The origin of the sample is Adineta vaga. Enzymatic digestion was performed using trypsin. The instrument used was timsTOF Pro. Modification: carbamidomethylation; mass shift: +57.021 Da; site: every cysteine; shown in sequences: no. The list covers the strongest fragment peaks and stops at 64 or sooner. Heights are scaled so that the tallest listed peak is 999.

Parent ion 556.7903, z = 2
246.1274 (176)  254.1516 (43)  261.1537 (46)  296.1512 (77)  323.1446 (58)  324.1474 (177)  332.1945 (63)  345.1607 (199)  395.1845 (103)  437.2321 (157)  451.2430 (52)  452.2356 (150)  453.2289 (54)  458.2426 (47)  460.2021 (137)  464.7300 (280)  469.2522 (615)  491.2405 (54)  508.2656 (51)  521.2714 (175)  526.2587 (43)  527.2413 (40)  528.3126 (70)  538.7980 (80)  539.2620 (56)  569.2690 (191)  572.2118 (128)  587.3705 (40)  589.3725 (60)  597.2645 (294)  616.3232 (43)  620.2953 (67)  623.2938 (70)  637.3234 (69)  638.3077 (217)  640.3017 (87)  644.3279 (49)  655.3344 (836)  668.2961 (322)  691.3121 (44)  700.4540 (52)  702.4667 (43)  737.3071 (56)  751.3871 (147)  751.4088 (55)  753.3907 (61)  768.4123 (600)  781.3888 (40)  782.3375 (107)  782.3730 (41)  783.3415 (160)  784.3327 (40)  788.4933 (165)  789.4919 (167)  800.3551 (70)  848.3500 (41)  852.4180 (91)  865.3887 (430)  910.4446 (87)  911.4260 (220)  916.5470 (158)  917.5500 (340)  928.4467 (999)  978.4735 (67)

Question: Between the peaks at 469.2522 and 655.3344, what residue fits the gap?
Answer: Gap of 186.0822 observed, consistent with residue mass 186.0793 for tryptophan (W).

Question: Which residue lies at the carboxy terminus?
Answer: K (lysine).

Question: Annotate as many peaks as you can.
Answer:
261.1537 → y2+
332.1945 → y3+
469.2522 → y4+
655.3344 → y5+
768.4123 → y6+
928.4467 → y7+
464.7300 → y7++
521.2714 → y8++
345.1607 → b3+
458.2426 → b4+
644.3279 → b5+
781.3888 → b6+
852.4180 → b7+
451.2430 → y4-H2O+
638.3077 → y5-NH3+
751.3871 → y6-NH3+
911.4260 → y7-NH3+
753.3907 → a6+
296.1512 → int WH-CO
324.1474 → int WH
395.1845 → int WHA
437.2321 → int IWH
460.2021 → int CIW
508.2656 → int IWHA
597.2645 → int CIWH

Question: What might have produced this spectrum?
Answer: AICIWHANK - confident

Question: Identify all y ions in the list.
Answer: y2, y3, y4, y5, y6, y7 and y8.

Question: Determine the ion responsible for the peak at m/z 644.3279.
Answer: The signal at m/z 644.3279 is annotated b5+: the first 5 residues (AICIW), charge 1+.